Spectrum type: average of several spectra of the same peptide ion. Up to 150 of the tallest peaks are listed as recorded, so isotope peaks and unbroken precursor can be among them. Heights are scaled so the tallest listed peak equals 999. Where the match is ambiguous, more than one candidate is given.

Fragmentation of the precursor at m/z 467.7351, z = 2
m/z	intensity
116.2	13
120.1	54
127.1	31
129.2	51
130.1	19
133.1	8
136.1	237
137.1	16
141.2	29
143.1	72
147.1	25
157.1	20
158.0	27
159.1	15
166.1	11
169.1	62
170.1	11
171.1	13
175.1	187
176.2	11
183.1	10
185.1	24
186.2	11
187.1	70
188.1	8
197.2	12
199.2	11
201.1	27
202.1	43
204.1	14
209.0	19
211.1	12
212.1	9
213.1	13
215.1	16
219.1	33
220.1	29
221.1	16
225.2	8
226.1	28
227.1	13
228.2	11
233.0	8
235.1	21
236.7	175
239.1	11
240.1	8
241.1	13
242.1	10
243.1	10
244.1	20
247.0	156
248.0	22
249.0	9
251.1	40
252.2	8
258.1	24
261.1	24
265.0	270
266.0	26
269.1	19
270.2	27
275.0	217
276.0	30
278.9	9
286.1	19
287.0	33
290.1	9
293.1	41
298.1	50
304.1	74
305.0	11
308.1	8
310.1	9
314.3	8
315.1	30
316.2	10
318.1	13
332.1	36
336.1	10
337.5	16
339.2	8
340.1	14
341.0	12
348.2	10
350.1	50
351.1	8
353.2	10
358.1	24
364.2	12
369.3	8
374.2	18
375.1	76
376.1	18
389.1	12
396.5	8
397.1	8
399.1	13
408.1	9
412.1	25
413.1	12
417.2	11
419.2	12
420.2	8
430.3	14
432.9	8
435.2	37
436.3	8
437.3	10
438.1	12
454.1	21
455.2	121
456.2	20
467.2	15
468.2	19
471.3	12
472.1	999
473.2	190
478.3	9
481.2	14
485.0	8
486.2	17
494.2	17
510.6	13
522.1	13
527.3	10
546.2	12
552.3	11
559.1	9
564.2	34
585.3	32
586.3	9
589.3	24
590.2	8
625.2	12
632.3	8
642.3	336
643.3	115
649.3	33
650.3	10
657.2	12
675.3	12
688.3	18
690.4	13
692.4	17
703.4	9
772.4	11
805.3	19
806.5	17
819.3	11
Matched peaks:
136.1: Y immonium
158.0: y1-NH3
175.1: y1
236.7: y4++
265.0: a2
275.0: b2-H2O
293.1: b2
304.1: y2
332.1: b3-H2O
350.1: b3
351.1: b3 isotope
358.1: y3-NH3
375.1: y3
376.1: y3 isotope
435.2: a4
455.2: y4-NH3
456.2: y4-NH3 isotope
472.1: y4
473.2: y4 isotope
585.3: y5
586.3: y5 isotope
642.3: y6
643.3: y6 isotope
Proposed peptides:
1. EYGLPAER [confident]
Modifications: none
Elemental formula: C41H63N11O14
Calculated mass: 933.4556 Da
Matched intensity: 58%
Bond coverage: 6 of 7

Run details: Material from Zea mays was analysed. The spectra were recorded with HCD fragmentation. Expect fragment mass errors of up to 0.5 m/z.